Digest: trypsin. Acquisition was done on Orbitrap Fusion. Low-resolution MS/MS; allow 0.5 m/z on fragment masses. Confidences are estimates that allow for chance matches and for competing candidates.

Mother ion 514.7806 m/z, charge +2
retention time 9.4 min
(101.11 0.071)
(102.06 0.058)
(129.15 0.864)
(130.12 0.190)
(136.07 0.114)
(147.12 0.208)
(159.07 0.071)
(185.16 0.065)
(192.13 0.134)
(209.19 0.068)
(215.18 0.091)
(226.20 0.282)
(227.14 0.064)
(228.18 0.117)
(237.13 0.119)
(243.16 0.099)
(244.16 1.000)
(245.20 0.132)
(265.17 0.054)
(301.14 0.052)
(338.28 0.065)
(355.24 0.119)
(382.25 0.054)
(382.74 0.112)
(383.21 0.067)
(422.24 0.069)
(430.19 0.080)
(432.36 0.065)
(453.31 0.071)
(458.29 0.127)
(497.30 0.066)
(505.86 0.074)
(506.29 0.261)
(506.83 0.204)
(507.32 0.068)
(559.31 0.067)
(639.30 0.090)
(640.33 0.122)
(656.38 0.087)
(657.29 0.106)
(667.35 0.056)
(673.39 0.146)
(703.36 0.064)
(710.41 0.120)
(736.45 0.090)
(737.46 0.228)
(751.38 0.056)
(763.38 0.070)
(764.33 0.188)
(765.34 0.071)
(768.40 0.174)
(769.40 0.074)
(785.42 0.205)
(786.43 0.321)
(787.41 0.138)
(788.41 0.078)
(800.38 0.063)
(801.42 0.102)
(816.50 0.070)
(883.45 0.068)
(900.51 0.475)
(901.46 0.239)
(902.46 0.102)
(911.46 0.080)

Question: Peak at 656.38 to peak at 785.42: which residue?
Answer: Difference 129.04, in line with glutamate (E) (residue mass 129.04).

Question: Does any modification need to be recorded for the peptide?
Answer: The answer is no.

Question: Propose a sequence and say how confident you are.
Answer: KNLNWEPK
Chance of being right: 0.99
Other possibilities: nothing close

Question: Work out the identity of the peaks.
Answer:
a1	101.11
y1-H2O	129.15
y1	147.12
W immonium	159.07
a2	215.18
y2-H2O or b2-NH3	226.20
b2	243.16
y2	244.16
b3-H2O	338.28
y3-H2O	355.24
b4-NH3	453.31
precursor-H2O 2+	505.86
y4	559.31
b5-NH3	639.30
b5	656.38
y5	673.39
b6-NH3 or y6-H2O	768.40
b6	785.42
y6	786.43
y6 isotope	787.41
y7-NH3	883.45
y7	900.51
y7 isotope	901.46

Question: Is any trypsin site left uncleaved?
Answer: 1 altogether: after K1.

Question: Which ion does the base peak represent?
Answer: m/z 244.16 corresponds to y2, i.e. the last 2 residues (PK), charge 1+.